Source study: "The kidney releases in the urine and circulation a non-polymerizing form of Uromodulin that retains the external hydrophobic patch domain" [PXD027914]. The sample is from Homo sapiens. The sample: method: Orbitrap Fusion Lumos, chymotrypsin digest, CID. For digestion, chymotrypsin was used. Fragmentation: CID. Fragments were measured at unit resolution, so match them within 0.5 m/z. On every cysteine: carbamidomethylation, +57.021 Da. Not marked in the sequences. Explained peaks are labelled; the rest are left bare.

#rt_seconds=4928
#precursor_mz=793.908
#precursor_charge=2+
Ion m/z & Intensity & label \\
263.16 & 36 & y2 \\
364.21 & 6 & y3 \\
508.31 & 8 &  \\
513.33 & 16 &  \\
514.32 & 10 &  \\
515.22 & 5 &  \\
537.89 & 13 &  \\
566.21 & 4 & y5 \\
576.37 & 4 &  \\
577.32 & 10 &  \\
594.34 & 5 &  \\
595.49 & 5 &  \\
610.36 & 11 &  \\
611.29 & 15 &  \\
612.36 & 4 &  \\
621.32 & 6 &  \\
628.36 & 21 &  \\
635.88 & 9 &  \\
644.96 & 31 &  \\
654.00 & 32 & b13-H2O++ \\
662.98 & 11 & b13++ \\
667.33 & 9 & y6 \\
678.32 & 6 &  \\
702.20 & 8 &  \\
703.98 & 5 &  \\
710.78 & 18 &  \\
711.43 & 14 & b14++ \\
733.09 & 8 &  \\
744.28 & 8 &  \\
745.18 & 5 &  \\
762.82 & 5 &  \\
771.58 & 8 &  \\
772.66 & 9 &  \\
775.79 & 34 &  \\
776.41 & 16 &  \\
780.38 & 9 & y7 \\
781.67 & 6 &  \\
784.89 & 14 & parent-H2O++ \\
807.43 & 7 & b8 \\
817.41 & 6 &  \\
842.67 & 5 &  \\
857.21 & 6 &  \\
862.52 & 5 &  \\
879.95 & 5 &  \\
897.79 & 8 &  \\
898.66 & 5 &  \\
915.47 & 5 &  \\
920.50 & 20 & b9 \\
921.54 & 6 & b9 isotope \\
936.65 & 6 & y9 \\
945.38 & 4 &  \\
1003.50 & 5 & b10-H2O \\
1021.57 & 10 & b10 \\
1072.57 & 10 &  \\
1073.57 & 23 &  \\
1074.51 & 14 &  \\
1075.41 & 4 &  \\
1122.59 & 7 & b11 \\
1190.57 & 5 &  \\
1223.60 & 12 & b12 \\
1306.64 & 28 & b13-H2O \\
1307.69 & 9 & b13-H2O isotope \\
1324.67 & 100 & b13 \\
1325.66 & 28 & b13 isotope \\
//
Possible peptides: {"SIHPDTGVITTTTPF": 0.99}
Theoretical neutral mass: 1585.7988 Da; Matched intensity: 48%; Bonds covered: 8 of 14; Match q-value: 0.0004; Protein match: Desmocollin-1 (DSC1, Q08554); Residues: 295-309; Protein's organism: Homo sapiens; Observed mass: 1585.801 Da; Order not shown by the fragments: S1-T6, G7-V8